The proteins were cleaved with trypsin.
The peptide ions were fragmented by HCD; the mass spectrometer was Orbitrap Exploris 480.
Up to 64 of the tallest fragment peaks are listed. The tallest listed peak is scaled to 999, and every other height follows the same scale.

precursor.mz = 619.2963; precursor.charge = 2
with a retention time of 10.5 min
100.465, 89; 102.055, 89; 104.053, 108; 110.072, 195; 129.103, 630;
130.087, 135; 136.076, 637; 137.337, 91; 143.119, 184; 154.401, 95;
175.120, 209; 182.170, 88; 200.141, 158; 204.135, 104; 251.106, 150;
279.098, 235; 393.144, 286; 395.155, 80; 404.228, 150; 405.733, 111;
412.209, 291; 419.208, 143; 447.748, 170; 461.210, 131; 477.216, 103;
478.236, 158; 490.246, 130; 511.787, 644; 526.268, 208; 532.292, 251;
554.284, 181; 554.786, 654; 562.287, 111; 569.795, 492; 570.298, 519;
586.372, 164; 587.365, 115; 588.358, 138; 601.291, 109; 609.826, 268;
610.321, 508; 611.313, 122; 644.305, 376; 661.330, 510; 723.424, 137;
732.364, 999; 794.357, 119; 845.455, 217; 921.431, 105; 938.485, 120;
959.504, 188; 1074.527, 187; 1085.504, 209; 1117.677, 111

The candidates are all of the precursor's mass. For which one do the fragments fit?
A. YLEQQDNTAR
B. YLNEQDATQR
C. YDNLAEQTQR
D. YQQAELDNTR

Select C (YDNLAEQTQR). How many b and y ions match? 2 for A, 3 for B, 10 for C and 2 for D.

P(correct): 0.99
Annotated peaks:
732.364: y(6)
136.076: imm Y
661.330: y(5)
644.305: y(5)-NH3
393.144: b(3)
532.292: y(4)
279.098: b(2)
845.455: y(7)
175.120: y(1)
959.504: y(8)
1074.527: y(9)
404.228: y(3)
251.106: a(2)
102.055: imm E